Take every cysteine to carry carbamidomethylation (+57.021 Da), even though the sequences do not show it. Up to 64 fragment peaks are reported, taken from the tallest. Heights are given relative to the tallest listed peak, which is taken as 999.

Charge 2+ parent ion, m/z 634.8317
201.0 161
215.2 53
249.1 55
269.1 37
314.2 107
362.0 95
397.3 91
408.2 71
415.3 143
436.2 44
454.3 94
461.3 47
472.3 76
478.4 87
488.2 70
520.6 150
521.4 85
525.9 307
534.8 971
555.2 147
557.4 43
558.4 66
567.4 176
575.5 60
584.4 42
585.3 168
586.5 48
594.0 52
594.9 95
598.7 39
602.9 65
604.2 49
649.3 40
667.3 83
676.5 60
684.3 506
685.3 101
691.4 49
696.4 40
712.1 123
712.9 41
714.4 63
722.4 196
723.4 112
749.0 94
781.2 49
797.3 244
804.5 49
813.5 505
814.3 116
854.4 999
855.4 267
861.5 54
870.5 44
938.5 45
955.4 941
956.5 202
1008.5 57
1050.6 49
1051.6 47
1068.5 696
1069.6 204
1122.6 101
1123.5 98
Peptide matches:
1) TVITGIEM(ox)FNK (0.99)
Mods: oxidation on M8; Chemical formula: C56H93N13O18S; Error: +0.5 ppm; Share of listed intensity explained: 73%; Bonds covered: 10 of 10; From protein: Elongation factor Tu (tuf, Q600B6); Stretches of unproven order: none
Annotated peaks: b2 201.0 | b3 314.2 | b4-H2O 397.3 | y3 408.2 | b4 415.3 | b5-H2O 454.3 | b5 472.3 | y8++ 478.4 | y9-H2O++ 525.9 | y9++ 534.8 | y4 555.2 | a6 557.4 | b6-H2O 567.4 | y10++ 584.4 | b6 585.3 | b6 isotope 586.5 | y5-NH3 667.3 | y5 684.3 | y5 isotope 685.3 | b7-H2O 696.4 | b7 714.4 | y6 797.3 | y7 854.4 | y7 isotope 855.4 | b8 861.5 | y8 955.4 | y8 isotope 956.5 | b9 1008.5 | y9-H2O 1050.6 | y9 1068.5 | y9 isotope 1069.6 | b10 1122.6

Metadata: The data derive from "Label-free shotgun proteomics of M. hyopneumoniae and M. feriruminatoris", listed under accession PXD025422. The study covers Mesomycoplasma hyopneumoniae 232 and Mycoplasma feriruminatoris. Experimental condition: strain: 232; material: cells; medium: Hayflick medium without glucose with 0.5% sodium pyruvate; time: 48 h growth. Enzyme: trypsin. Spectra were recorded on LTQ Orbitrap Velos using CID fragmentation. Low-resolution MS/MS; allow 0.5 m/z on fragment masses.